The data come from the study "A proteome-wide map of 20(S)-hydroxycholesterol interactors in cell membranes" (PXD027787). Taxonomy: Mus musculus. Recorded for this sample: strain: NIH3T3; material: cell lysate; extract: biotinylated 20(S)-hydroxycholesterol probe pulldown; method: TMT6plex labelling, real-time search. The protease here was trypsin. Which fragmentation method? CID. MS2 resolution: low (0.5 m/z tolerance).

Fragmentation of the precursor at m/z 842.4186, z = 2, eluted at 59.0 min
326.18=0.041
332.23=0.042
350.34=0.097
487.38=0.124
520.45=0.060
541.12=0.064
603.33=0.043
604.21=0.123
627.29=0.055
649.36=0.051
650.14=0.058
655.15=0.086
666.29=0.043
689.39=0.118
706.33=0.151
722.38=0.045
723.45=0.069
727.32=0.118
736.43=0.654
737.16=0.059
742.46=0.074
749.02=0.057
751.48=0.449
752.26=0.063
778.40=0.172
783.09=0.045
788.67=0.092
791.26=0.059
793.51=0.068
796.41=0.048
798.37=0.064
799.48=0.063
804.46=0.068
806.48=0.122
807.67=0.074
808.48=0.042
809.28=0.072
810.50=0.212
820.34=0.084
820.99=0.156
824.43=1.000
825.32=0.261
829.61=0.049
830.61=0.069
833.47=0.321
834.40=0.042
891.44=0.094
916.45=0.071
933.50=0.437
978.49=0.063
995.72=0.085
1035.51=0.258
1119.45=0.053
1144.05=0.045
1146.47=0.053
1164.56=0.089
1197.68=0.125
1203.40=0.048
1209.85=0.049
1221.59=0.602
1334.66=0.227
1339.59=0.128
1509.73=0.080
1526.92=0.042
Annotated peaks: 736.43 (y14^2+) | 1221.59 (y12) | 833.47 (precursor-18^2+) | 1035.51 (y10) | 1334.66 (y13) | 706.33 (b7) | 1197.68 (b12) | 487.38 (y4) | 689.39 (y6) | 350.34 (b3) | 891.44 (y8) | 1164.56 (y11) | 995.72 (b10) | 1509.73 (b15) | 804.46 (y7) | 793.51 (b8) | 978.49 (y9) | 520.45 (b5) | 1146.47 (y11-18) | 649.36 (b6) | 332.23 (b3-18)
Putative IDs: {"VIHLGEGSSDSDQAIR": "very high"}
Molecular formula: C69H114N22O27 | Calculated monoisotopic mass: 1682.8224 Da | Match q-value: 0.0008 | Source protein: Protein FAM234A (Fam234a, Q8C0Z1) | Stretches of unproven order: V1-I2, S11-D12, Q13-I15